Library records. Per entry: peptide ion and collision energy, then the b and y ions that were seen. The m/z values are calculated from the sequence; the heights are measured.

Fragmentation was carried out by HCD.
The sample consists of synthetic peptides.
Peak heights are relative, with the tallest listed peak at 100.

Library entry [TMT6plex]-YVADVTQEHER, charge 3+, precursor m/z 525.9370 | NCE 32
175.119[21] = y1+, 221.114[3] = y3++
304.162[4] = y2+, 393.234[5] = b1+
400.188[9] = y6++, 441.220[17] = y3+
492.302[13] = b2+, 563.339[11] = b3+
570.263[20] = y4+, 678.366[100] = b4+
698.322[26] = y5+, 777.434[22] = b5+
799.369[29] = y6+, 878.482[8] = b6+

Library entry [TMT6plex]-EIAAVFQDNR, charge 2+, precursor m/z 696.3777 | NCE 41
175.119[31] = y1+, 289.162[100] = y2+
359.213[65] = b1+, 404.189[5] = y3+
472.297[30] = b2+, 532.247[3] = y4+
543.334[53] = b3+, 614.371[73] = b4+
679.316[5] = y5+, 713.440[32] = b5+
778.384[4] = y6+, 849.421[6] = y7+
860.508[5] = b6+, 920.458[9] = y8+
988.567[1] = b7+, 1033.542[9] = y9+
1103.593[2] = b8+, 1217.636[3] = b9+

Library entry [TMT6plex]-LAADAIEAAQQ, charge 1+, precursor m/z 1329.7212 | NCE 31
147.076[1] = y1+, 275.135[3] = y2+
343.254[22] = b1+, 346.172[1] = y3+
414.291[23] = b2+, 417.209[1] = y4+
485.328[20] = b3+, 600.355[100] = b4+
671.393[79] = b5+, 784.477[67] = b6+
913.519[86] = b7+, 984.556[69] = b8+
1055.593[45] = b9+, 1183.652[22] = b10+

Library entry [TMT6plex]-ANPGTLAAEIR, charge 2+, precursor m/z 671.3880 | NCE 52
175.119[100] = y1+, 280.164[2] = y5++
288.203[73] = y2+, 301.207[67] = b1+
415.250[70] = b2+, 417.246[3] = y3+
488.283[4] = y4+, 512.303[5] = b3+
559.320[6] = y5+, 569.324[19] = b4+
670.372[28] = b5+, 672.404[3] = y6+
773.452[2] = y7+, 783.456[8] = b6+
830.473[2] = y8+, 854.493[4] = b7+
927.526[3] = y9+

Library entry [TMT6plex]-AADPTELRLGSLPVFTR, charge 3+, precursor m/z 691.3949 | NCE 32
175.119[8] = y1+, 301.207[3] = b1+
372.244[2] = b2+, 487.271[77] = b3+
542.303[5] = b8++, 619.356[5] = y5+
629.885[40] = y11++, 670.872[2] = b11++
727.414[7] = b12++, 775.941[1] = b13++
793.457[100] = y14++, 814.414[12] = b6+
819.472[1] = y7+, 825.475[7] = b14++
876.494[5] = y8+, 886.489[2] = y16++
899.009[4] = b15++, 949.533[4] = b16++
989.578[5] = y9+

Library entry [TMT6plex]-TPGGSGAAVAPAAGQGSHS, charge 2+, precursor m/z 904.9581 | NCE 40
243.109[77] = y2+, 330.141[20] = y3+
331.218[99] = b1+, 387.162[31] = y4+
485.292[6] = b3+, 515.221[3] = y5+
542.314[8] = b4+, 572.242[29] = y6+
629.346[10] = b5+, 643.279[23] = y7+
686.367[17] = b6+, 714.317[6] = y8+
757.404[48] = b7+, 811.369[44] = y9+
828.441[100] = b8+, 882.406[15] = y10+
927.510[72] = b9+, 998.547[60] = b10+
1166.637[6] = b12+, 1237.674[4] = b13+
1294.695[2] = b14+, 1479.775[2] = b16+

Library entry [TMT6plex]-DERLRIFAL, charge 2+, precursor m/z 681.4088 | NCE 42
132.102[12] = y1+, 203.139[15] = y2+
345.197[52] = b1+, 350.207[3] = y3+
444.793[18] = y7++, 450.267[24] = b5++
474.240[16] = b2+, 509.314[100] = y8++
580.343[18] = b7++, 615.861[27] = b8++
619.393[14] = y5+, 630.341[4] = b3+
732.477[16] = y6+, 743.425[6] = b4+
1017.620[13] = y8+

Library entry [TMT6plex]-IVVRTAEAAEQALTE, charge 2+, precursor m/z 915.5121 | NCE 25
148.060[1] = y1+, 249.108[10] = y2+
343.254[6] = b1+, 362.192[2] = y3+
433.229[2] = y4+, 442.323[2] = b2+
499.813[1] = b7++, 561.288[3] = y5+
570.851[1] = b9++, 635.372[8] = b10++
690.330[2] = y6+, 697.492[2] = b4+
699.401[14] = b11++, 734.920[54] = b12++
791.462[100] = b13++, 832.405[2] = y8+
841.986[67] = b14++, 869.577[1] = b6+
998.620[3] = b7+, 1069.657[2] = b8+
1140.694[4] = b9+, 1269.736[3] = b10+
1388.702[1] = y13+, 1397.795[2] = b11+
1468.832[2] = b12+, 1487.770[1] = y14+
1581.916[2] = b13+

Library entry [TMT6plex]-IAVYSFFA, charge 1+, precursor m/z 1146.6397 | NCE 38
237.123[3] = y2+, 343.254[52] = b1+
414.291[100] = b2+, 513.360[54] = b3+
676.423[22] = b4+, 763.455[15] = b5+
910.524[2] = b6+

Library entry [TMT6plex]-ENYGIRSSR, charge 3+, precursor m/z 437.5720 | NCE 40
175.095[2] = y3++, 175.119[64] = y1+
262.151[11] = y2+, 309.688[2] = y5++
338.198[6] = y6++, 349.183[31] = y3+
359.213[37] = b1+, 419.730[7] = y7++
473.256[100] = b2+, 476.752[19] = y8++
481.766[6] = b6++, 525.282[2] = b7++
568.799[6] = b8++, 636.319[16] = b3+
693.341[32] = b4+, 806.425[5] = b5+
952.496[3] = y8+

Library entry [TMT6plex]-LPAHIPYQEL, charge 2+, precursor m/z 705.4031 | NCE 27
132.102[2] = y1+, 343.254[11] = b1+
381.247[12] = b5++, 429.774[4] = b6++
511.305[9] = b7++, 552.266[2] = y4+
575.335[30] = b8++, 639.856[47] = b9++
648.403[38] = b4+, 649.319[80] = y5+
761.487[100] = b5+, 1021.603[3] = b7+
1067.552[2] = y9+